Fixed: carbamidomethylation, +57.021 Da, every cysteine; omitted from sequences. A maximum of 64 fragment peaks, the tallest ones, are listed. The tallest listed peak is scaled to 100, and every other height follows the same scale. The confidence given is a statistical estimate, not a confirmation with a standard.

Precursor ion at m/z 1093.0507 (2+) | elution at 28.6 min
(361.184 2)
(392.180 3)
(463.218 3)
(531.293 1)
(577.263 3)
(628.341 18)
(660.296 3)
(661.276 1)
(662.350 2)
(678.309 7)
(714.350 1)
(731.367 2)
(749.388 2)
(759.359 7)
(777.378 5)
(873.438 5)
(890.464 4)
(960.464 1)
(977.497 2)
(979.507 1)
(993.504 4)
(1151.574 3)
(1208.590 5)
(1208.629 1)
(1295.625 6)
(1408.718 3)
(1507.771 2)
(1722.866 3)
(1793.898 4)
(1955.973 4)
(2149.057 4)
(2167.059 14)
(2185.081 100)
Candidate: DLFANTVLSGGSTMYPGIADR
Match probability: 60%
Also possible: DLERAEVAKATSHICEVEK - 15%
Neutral mass: 2184.087 Da
What each peak is for the leading candidate: y3+ at 361.184, y5+ at 531.293, y6+ at 628.341

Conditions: Sample species: Mus musculus. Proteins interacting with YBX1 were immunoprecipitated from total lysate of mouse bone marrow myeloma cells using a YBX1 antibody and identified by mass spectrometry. Conditions of this sample: material: bone marrow myeloma cells; treatment: immunoprecipitation with anti-YBX1 antibody; extract: YBX1 immunoprecipitate, in-gel trypsin digest. The protease used was trypsin. Measured on Q Exactive HF (CID).